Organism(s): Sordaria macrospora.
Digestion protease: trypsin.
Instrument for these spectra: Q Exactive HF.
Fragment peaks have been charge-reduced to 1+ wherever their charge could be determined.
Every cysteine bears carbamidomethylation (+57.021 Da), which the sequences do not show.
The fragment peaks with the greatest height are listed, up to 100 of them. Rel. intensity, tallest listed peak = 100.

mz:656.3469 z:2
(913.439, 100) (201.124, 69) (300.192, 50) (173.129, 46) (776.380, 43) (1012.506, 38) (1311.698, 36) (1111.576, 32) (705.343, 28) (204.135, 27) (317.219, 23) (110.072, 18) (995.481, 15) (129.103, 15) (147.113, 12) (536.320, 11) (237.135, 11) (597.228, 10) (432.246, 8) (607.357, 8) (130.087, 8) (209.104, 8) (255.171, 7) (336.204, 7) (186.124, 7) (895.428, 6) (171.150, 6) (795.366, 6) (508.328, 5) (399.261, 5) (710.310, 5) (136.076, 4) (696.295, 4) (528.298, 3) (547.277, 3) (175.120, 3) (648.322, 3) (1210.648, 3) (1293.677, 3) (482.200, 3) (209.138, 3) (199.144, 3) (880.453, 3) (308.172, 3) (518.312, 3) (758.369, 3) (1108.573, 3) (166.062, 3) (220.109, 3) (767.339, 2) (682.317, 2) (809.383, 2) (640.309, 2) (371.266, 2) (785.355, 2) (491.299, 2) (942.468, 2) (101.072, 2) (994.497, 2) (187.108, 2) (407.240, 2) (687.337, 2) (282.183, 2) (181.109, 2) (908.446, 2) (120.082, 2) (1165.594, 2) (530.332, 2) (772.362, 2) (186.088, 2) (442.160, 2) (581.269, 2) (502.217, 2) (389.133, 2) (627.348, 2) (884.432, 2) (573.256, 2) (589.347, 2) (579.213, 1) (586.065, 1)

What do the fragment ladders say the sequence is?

The precursor ion (m/z 656.3469, charge 2+) has a neutral mass of 1310.679 Da.

y series, read from the C-terminus, beginning at water plus a proton (19.018):
y1 147.113: +128.095 = K
y2 204.135: +57.022 = G
y3 317.219: +113.084 = L/I
y4 432.246: +115.027 = D
y5 547.277: +115.031 = D
y6 648.322: +101.045 = T
y7 705.343: +57.021 = G
y8 776.380: +71.037 = A
y9 913.439: +137.059 = H
y10 1012.506: +99.067 = V
y11 1111.576: +99.070 = V
y12 1210.648: +99.072 = V
MH+ minus the last y ion: 101.04 = T

The b-ion series, read from the N-terminus, with a start of 1.007 (one proton):
b2 201.124: +200.117 = a gap consistent with L/I + S, or T + V
b3 300.192: +99.068 = V
b4 399.261: +99.069 = V
b5 536.320: +137.059 = H
b6 607.357: +71.037 = A
b(n) 880.453: +273.096 = a gap consistent with C(+57.02) + L/I, or S + W
b(n) 995.481: +115.028 = D
b(n) 1108.573: +113.092 = L/I
b(n) 1165.594: +57.021 = G
Last b ion to whole peptide (MH+, less water): 128.08 = K

Record: peptide TVVVHAGTDDLGK, matched; mass 1310.683 Da, calculated. The mass differences alone cannot distinguish L from I.

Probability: 99%
Fragment matches: 913.439 y9, 201.124 b2, 300.192 b3, 173.129 a2, 776.380 y8, 1012.506 y10, 1311.698 parent, 1111.576 y11, 705.343 y7, 204.135 y2, 317.219 y3, 110.072 immonium H, 995.481 b10, 129.103 y1-H2O, 147.113 y1, 536.320 b5, 237.135 int. VH, 432.246 y4, 607.357 b6, 130.087 y1-NH3, 209.104 int. HA, 336.204 int. VVH, 186.124 y2-H2O, 895.428 y9-H2O, 171.150 int. VV-CO, 508.328 a5, 399.261 b4, 547.277 y5, 648.322 y6, 1210.648 y12, 209.138 int. VH-CO, 199.144 int. VV, 880.453 b9, 308.172 int. VHA, 518.312 b5-H2O, 758.369 y8-H2O, 1108.573 b11, 371.266 a4, 994.497 y10-H2O, 187.108 y2-NH3, 407.240 int. VVHA, 687.337 y7-H2O, 282.183 b3-H2O, 181.109 int. HA-CO, 1165.594 b12, 389.133 int. GTDD, 589.347 b6-H2O